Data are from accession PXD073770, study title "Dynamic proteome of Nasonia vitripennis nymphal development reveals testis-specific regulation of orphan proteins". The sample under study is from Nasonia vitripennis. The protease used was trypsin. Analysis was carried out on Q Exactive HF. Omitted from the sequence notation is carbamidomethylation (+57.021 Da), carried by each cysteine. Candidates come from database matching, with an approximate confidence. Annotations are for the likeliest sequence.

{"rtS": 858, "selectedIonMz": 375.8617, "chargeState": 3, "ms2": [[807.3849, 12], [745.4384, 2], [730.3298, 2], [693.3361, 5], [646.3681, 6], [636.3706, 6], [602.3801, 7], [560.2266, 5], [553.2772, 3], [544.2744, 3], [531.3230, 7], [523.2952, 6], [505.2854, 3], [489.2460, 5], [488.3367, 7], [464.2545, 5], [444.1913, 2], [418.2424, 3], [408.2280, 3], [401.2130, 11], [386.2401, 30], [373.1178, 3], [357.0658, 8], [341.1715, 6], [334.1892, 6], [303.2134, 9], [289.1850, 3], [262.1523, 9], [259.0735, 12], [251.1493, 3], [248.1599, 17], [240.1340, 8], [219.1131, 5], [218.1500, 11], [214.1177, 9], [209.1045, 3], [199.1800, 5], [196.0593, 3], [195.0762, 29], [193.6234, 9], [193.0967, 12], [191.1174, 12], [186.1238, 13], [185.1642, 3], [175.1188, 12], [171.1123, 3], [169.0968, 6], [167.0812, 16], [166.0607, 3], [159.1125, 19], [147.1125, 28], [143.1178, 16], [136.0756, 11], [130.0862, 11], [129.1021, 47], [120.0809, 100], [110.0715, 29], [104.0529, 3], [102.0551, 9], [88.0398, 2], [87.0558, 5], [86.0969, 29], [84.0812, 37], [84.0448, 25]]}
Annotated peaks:
- y1 +K, 147.1125
- y2 +A, 218.1500
- y3 +A, 289.1850
- y4 +P, 386.2401
- y4²⁺, 193.6234
- y5 +H, 523.2952
- y5²⁺, 262.1523
- y6 +I, 636.3706
- y1-H2O, 129.1021
- y1-NH3, 130.0862
- b2-H2O, 259.0735
- b3-H2O, 373.1178
- a1, 102.0551
- internal PAA, 240.1340
- E-H2O immonium, 84.0448
- K-NH3 immonium, 84.0812
- L/I immonium, 86.0969
- N immonium, 87.0558
- M immonium, 104.0529
- H immonium, 110.0715
Top candidate: EM[Oxidation]NVIHPAAK (prob. 99%)
PTMs: oxidation on M2; Formula: C48H80N14O15S; Theoretical neutral mass: 1124.5648 Da; Bond coverage: 6 of 9; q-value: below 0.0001; From protein: T-complex protein 1 subunit delta (100118805, A0A7M7G3I7); Location: 70-79; Order not shown by the fragments: E1-V4